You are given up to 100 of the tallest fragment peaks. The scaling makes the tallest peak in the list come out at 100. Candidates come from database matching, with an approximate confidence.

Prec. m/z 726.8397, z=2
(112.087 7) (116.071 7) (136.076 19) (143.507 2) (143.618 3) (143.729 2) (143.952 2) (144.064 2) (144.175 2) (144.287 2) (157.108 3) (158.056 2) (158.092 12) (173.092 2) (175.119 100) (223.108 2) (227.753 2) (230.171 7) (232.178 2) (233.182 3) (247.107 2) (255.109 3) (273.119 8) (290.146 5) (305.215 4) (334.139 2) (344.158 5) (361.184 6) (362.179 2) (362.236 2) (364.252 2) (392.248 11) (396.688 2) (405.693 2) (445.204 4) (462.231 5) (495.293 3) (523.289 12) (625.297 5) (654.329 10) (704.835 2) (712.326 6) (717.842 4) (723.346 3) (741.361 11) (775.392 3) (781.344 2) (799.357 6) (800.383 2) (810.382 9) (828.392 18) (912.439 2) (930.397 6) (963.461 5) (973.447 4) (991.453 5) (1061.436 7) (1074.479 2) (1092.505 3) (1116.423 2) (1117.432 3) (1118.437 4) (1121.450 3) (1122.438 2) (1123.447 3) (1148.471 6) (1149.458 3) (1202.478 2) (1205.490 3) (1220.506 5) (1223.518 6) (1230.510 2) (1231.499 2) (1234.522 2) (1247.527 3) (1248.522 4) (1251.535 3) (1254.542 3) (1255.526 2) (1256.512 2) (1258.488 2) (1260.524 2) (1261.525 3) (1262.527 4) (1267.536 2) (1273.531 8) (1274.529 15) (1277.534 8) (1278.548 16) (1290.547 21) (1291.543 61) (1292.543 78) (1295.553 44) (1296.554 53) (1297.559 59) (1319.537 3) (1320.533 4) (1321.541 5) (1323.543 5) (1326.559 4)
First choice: [TMTpro]-SMMSSYTADR
Estimated probability: 0.90
PTMs: a TMTpro tag on the N-terminus
Chemical formula: C53[13C]7H98N14[15N]2O21S2
Monoisotopic mass: 1451.6709 Da
Bonds covered: 9 of 9
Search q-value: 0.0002
Protein's organism: Homo sapiens
Labelled peaks: {"imm R-NH3": 112.087, "imm Y": 136.076, "y1-H2O": 157.108, "y1-NH3": 158.092, "y1": 175.119, "y2-NH3": 273.119, "y2": 290.146, "cleaved tag": 305.215, "y3-NH3": 344.158, "y3": 361.184, "a1": 364.252, "b1": 392.248, "y4-NH3": 445.204, "y4": 462.231, "a2": 495.293, "b2": 523.289, "y5": 625.297, "b3": 654.329, "y6": 712.326, "precursor-H2O^2": 717.842, "b4-H2O": 723.346, "b4": 741.361, "y7-H2O": 781.344, "y7": 799.357, "b5-H2O": 810.382, "b5": 828.392, "y8": 930.397, "a6": 963.461, "b6-H2O": 973.447, "b6": 991.453, "y9": 1061.436, "b7": 1092.505}

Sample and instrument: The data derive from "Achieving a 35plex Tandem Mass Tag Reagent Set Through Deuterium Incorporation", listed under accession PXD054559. The sample material stems from Homo sapiens. Sample details: material: cells. The protein sample was treated with trypsin for digestion. Fragmented by HCD.